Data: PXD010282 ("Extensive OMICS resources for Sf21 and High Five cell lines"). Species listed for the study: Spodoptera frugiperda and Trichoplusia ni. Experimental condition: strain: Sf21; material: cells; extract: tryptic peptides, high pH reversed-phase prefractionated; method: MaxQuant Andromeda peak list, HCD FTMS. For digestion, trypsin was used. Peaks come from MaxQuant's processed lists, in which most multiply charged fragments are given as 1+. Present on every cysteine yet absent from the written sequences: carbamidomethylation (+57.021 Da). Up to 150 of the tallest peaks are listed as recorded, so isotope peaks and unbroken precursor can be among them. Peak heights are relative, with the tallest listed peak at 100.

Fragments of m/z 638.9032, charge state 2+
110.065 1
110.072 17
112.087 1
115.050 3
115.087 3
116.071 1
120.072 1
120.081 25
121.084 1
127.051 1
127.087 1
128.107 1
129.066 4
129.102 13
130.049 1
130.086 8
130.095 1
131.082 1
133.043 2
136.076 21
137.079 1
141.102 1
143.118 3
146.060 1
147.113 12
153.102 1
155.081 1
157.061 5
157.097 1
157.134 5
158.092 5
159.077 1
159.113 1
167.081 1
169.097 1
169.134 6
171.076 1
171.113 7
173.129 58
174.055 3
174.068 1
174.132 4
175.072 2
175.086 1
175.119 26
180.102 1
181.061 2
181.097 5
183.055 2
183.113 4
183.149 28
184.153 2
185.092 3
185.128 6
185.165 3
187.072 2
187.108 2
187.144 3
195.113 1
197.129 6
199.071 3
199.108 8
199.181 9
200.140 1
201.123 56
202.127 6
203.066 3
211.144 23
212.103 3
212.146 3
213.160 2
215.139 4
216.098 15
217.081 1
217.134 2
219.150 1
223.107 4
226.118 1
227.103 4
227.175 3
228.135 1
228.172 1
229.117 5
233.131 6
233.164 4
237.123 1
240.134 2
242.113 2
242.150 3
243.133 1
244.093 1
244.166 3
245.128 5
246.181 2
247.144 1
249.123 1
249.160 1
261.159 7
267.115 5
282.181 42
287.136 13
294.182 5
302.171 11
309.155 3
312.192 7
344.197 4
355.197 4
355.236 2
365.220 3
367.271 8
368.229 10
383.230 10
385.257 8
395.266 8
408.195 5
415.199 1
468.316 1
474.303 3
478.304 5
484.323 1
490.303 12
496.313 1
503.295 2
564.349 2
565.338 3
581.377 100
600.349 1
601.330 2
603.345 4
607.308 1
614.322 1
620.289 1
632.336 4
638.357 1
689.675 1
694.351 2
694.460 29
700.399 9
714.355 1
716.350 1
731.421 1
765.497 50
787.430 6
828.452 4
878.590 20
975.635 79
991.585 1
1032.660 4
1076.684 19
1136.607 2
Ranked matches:
  TVTPLALPVPLR, 99%
Precursor mass error: +0.3 ppm
Backbone bonds with an ion: 9 of 11
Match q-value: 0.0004
Observed mass: 1275.792 Da
Specificity: one end was not made by the enzyme
Assigned peaks: 112.087 Imm-R-NH3, 157.134 internal-LA-CO, 158.092 y1-NH3, 169.134 internal-PV-CO, 171.113 internal-TP-CO, 173.129 a2, 174.132 a2+i, 175.119 y1, 181.097 internal-TP-H2O, 183.113 b2-H2O, 183.149 internal-PL-CO, 184.153 internal-PL-CO+i, 185.128 internal-LA, 197.129 internal-PV, 199.108 internal-TP, 201.123 b2, 202.127 b2+i, 211.144 internal-PL, 212.146 internal-PL+i, 282.181 internal-PLA, 294.182 internal-PVP, 302.171 b3, 312.192 internal-TPL, 368.229 y3-NH3, 383.230 internal-TPLA, 385.257 y3, 395.266 internal-PLAL, 484.323 y4, 564.349 y5-NH3, 565.338 b6-H2O, 581.377 y5, 694.460 y6, 765.497 y7, 878.590 y8, 975.635 y9, 1076.684 y10